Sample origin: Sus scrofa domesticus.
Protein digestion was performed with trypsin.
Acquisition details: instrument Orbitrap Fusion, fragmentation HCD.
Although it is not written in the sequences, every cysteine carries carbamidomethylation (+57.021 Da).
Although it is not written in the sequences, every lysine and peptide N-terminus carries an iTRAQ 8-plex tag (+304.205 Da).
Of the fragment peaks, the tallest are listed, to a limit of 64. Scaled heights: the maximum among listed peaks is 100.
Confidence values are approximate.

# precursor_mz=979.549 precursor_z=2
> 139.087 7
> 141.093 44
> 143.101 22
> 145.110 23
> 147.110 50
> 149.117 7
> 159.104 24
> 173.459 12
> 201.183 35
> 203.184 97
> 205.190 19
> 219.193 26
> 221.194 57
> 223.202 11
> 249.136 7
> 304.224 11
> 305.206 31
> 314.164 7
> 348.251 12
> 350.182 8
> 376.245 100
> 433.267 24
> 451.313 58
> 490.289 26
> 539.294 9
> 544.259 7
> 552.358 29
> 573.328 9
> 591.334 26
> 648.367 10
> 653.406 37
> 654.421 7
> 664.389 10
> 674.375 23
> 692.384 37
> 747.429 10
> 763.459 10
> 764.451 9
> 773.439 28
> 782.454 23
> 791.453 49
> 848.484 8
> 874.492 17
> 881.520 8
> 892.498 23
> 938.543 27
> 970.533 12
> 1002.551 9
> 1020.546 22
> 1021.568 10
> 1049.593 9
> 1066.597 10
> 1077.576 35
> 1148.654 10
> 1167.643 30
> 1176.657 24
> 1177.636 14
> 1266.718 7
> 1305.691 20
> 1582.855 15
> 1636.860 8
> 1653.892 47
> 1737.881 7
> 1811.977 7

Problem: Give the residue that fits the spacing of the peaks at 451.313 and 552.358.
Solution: It works out to 101.045, which fits threonine (T) (residue mass 101.048).

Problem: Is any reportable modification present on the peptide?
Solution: None to report.

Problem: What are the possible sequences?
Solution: AGGTTVTQGVETTK (0.99)

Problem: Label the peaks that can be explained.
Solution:
a1 348.251
b1 376.245
b2 433.267
y1 451.313
b3 490.289
y2 552.358
b4-H2O 573.328
b4 591.334
y3 653.406
a5 664.389
b5-H2O 674.375
b5 692.384
a6 763.459
y4-H2O 764.451
b6-H2O 773.439
y4 782.454
b6 791.453
b7-H2O 874.492
y5 881.520
b7 892.498
y6 938.543
precursor-H2O^2 970.533
b8-H2O 1002.551
b8 1020.546
y7-NH3 1049.593
y7 1066.597
b9 1077.576
a10 1148.654
y8 1167.643
b10 1176.657
y9 1266.718
b11 1305.691
y13 1582.855

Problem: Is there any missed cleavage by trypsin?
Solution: No missed cleavages.

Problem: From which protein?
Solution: Ig lambda chain C region (P01846), residues 43 to 56 (other genes whose proteins hold it: 13).

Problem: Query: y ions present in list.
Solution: y1, y2, y3, y4, y5, y6, y7, y8, y9 and y13.

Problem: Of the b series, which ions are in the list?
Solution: b1, b2, b3, b4, b5, b6, b7, b8, b9, b10 and b11.